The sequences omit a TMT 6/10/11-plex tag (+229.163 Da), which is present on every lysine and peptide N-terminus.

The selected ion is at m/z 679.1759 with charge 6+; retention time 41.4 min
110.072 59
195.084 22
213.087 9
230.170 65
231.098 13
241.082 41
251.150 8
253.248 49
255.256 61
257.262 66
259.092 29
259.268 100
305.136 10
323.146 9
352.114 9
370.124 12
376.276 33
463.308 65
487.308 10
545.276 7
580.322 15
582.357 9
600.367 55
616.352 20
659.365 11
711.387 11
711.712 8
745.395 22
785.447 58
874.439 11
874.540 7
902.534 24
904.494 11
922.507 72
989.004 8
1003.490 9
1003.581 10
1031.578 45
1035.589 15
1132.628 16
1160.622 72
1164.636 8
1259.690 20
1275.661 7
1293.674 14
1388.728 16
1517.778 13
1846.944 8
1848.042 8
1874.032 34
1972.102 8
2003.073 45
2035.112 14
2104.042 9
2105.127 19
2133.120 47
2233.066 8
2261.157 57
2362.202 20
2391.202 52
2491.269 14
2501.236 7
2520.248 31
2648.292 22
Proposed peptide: GEEKEQVEEKEEEEEEEEEIHGQHSK - 99%
Modifications: only the fixed ones | Calculated mass: 4069.0059 Da | Precursor mass error: +1.4 ppm | Intensity explained: 54% | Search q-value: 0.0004 | Taxon: Pisum sativum | Stretches of unproven order: G1-E3, V7-K10, G22-Q23
Fragment annotation: 110.072 = Imm-H; 230.170 = cleaved tag; 231.098 = internal EE-CO; 241.082 = internal EE-H2O; 251.150 = internal IH; 259.092 = internal EE; 323.146 = internal HGQ; 376.276 = y(1)+; 463.308 = y(2)+; 487.308 = internal EK; 545.276 = b(3)+; 580.322 = b(6)++; 582.357 = y(3)-H2O+; 600.367 = y(3)+; 616.352 = internal EEK; 711.387 = b(12)+++; 745.395 = internal EEKE; 785.447 = y(5)+; 874.540 = a(4)+; 902.534 = b(4)+; 904.494 = y(6)-H2O+; 922.507 = y(6)+; 1003.581 = a(5)+; 1031.578 = b(5)+; 1035.589 = y(7)+; 1164.636 = y(8)+; 1275.661 = y(9)-H2O+; 1293.674 = y(9)+; 1874.032 = b(10)+; 2003.073 = b(11)+; 2261.157 = b(13)+; 2501.236 = b(15)-H2O+; 2648.292 = b(16)+

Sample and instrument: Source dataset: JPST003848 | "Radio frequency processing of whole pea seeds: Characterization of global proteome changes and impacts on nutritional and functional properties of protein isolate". The sample was taken from Lathyrus oleraceus subsp. oleraceus. Conditions of this sample: material: seed protein isolate. Protein cleavage by trypsin. The experiment used Q Exactive as its mass spectrometer.